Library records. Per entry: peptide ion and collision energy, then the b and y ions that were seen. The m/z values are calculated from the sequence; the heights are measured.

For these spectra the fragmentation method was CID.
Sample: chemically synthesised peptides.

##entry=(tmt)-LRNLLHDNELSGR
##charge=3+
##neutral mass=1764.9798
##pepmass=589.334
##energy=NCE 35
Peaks
• 175.119=2 y1
• 250.181=3 b2++
• 307.203=7 b3++
• 319.172=3 y3
• 343.254=2 b1
• 363.745=5 b4++
• 420.287=10 b5++
• 432.257=17 y4
• 464.218=18 y8++
• 488.816=24 b6++
• 499.355=2 b2
• 520.760=2 y9++
• 546.330=100 b7++
• 561.299=9 y5
• 577.302=2 y10++
• 603.351=11 b8++
• 613.398=2 b3
• 667.873=35 b9++
• 675.342=53 y6
• 712.374=2 y12++
• 724.415=11 b10++
• 726.482=3 b4
• 767.931=6 b11++
• 790.369=25 y7
• 796.441=15 b12++
• 839.566=11 b5
• 927.428=12 y8
• 1040.512=2 y9
• 1153.596=2 y10

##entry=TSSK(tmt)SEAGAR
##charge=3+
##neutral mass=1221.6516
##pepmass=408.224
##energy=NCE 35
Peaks
• 175.119=4 y1
• 189.087=15 b2
• 246.156=4 y2
• 295.648=4 y6++
• 303.178=17 y3
• 317.192=21 b4++
• 360.708=7 b5++
• 374.215=74 y4
• 425.229=28 b6++
• 460.748=17 b7++
• 474.277=19 y7++
• 489.259=4 b8++
• 503.257=16 y5
• 517.793=100 y8++
• 524.777=6 b9++
• 561.309=8 y9++
• 590.289=32 y6
• 633.377=2 b4

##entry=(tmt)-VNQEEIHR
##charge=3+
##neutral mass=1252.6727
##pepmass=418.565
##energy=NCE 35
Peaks
• 156.593=7 y2++
• 175.119=23 y1
• 213.135=16 y3++
• 277.656=12 y4++
• 312.178=48 y2
• 329.239=32 b1
• 342.177=20 y5++
• 406.206=11 y6++
• 425.262=58 y3
• 443.282=44 b2
• 463.228=2 y7++
• 540.288=23 b7++
• 554.305=100 y4
• 571.340=58 b3
• 683.347=27 y5
• 700.383=21 b4
• 811.406=1 y6
• 829.425=16 b5
• 925.449=1 y7
• 942.509=6 b6

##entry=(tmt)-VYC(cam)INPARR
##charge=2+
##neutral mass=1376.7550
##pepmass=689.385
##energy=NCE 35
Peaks
• 329.239=11 b1
• 492.302=8 b2
• 499.310=8 y4
• 525.269=5 y8++
• 602.329=35 b8++
• 613.353=5 y5
• 652.333=11 b3
• 726.437=3 y6
• 765.417=8 b4
• 879.460=35 b5
• 886.468=3 y7
• 1047.549=8 b7
• 1049.531=8 y8
• 1203.651=100 b8

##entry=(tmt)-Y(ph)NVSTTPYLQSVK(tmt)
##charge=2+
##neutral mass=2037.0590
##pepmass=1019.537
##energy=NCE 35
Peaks
• 376.276=59 y1
• 473.200=18 b1
• 475.344=10 y2
• 532.321=2 y7++
• 562.376=23 y3
• 582.845=3 y8++
• 587.243=22 b2
• 633.369=2 y9++
• 676.885=4 y10++
• 686.311=27 b3
• 690.435=17 y4
• 726.419=1 y11++
• 773.343=14 b4
• 783.440=3 y12++
• 803.519=24 y5
• 874.391=10 b5
• 966.582=47 y6
• 975.439=56 b6
• 1063.635=100 y7
• 1072.491=2 b7
• 1164.683=24 y8
• 1235.555=7 b8
• 1265.730=19 y9
• 1348.639=12 b9
• 1352.762=33 y10
• 1451.831=7 y11
• 1476.697=15 b10
• 1563.729=5 b11
• 1565.874=8 y12
• 1662.798=7 b12